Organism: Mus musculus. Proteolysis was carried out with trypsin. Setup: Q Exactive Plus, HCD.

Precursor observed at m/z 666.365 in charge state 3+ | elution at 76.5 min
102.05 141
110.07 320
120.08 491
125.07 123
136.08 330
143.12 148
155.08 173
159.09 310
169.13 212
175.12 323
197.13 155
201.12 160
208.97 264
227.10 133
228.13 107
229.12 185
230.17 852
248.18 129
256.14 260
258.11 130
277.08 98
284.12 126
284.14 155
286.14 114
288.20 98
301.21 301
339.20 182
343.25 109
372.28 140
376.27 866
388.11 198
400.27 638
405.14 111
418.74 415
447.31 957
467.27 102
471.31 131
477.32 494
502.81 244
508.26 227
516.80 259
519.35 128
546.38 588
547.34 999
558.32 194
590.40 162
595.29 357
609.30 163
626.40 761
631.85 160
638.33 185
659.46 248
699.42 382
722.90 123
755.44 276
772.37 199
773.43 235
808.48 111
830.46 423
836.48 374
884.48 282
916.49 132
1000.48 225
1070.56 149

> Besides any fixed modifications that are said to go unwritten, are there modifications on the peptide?
Yes. To report: a TMT 6/10/11-plex tag on the N-terminus.

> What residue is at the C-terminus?
R, that is, arginine.

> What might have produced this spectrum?
[TMT6plex]-AVFPEGPWEEPLQLR
Probability correct: 0.90

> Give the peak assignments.
b(3)	547.34
tag ion	230.17
y(5)	626.40
b(2)	400.27
imm. F	120.08
b(6)	830.46
y(1)	175.12
imm. W	159.09
b(1)	301.21
y(7)	884.48
y(6)	755.44
b(5)	773.43
int(PLQ)	339.20
y(8)	1070.56
imm. E	102.05
a(2)	372.28
a(3)	519.35
int(PEG)	284.12
y(2)	288.20